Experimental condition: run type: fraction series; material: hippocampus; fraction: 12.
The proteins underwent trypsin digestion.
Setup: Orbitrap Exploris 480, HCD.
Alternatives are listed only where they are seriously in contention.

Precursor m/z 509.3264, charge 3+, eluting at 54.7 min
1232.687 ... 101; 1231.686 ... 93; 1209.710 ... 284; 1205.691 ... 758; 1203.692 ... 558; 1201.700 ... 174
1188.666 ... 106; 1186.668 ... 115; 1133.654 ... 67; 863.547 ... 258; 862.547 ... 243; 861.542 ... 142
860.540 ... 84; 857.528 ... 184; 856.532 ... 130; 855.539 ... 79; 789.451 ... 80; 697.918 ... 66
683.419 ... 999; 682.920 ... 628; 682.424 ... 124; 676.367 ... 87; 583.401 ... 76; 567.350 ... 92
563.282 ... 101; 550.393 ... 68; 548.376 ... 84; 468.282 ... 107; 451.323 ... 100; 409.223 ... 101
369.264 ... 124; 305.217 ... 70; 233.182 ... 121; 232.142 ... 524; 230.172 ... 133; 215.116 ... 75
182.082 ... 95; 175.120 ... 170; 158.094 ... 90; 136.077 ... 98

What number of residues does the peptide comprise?
Peptide length = 8 residues.

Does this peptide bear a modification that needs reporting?
Yes, as follows: a TMTpro tag on the N-terminus and a TMTpro tag on K1.

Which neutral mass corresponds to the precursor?
1524.957 Da, found by subtracting 1.00728 from the m/z and multiplying the difference by 3.

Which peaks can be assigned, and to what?
y1 (175.120); y2 (232.142); y5 (563.282); y6 (676.367); y7 (789.451); b1^2 (369.264); b5^2 (583.401); y1-17 (158.094); y2-17 (215.116); cleaved tag (305.217)

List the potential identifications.
[TMTpro]-K[TMTpro]ILTTEGR
Confidence in the match: very high

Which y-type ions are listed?
y1, y2, y5, y6 and y7.

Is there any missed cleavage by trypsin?
No cut occurred after K1, so the count is 1.